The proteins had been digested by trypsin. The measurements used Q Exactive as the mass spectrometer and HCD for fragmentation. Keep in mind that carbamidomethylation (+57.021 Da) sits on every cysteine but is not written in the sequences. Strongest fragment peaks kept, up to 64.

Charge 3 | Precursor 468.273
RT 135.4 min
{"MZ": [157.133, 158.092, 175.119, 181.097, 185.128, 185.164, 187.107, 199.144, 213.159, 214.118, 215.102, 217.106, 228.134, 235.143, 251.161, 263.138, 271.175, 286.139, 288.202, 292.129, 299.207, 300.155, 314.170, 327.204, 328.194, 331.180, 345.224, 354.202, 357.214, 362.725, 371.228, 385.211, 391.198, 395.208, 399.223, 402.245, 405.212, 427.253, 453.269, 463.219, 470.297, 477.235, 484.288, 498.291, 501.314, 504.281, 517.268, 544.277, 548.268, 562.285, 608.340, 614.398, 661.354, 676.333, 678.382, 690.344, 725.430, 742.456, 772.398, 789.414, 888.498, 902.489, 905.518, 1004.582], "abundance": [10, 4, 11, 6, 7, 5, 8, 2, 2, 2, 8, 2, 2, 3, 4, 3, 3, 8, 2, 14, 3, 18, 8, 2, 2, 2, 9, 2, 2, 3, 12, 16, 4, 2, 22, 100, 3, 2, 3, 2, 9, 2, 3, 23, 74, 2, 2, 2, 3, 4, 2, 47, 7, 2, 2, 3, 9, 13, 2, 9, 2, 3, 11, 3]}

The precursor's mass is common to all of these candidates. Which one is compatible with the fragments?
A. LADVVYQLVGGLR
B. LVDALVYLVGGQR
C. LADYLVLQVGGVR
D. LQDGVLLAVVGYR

A fits best. Looking at matched b and y ions, we get 17 for A, 4 for B, 4 for C and 2 for D.

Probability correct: 99%
Marked peaks: a2 157.133, y1-17 158.092, y1 175.119, b2 185.128, LV-28 internal 185.164, DV-28 internal 187.107, VV internal 199.144, LV internal 213.159, VGG internal 214.118, DV internal 215.102, GGL internal 228.134, VY-28 internal 235.143, y5^2 251.161, VY internal 263.138, y2-17 271.175, ADV internal 286.139, y2 288.202, YQ internal 292.129, b3 300.155, DVV internal 314.170, LVGG internal 327.204, y3-17 328.194, y3 345.224, a4 371.228, VYQ internal 391.198, b4 399.223, y4 402.245, YQL internal 405.212, a5 470.297, DVVY internal 477.235, y5-17 484.288, b5 498.291, y5 501.314, VYQL internal 504.281, y6 614.398, b6 661.354, y7-17 725.430, y7 742.456, b7 789.414, y8-17 888.498, b8 902.489, y8 905.518, y9 1004.582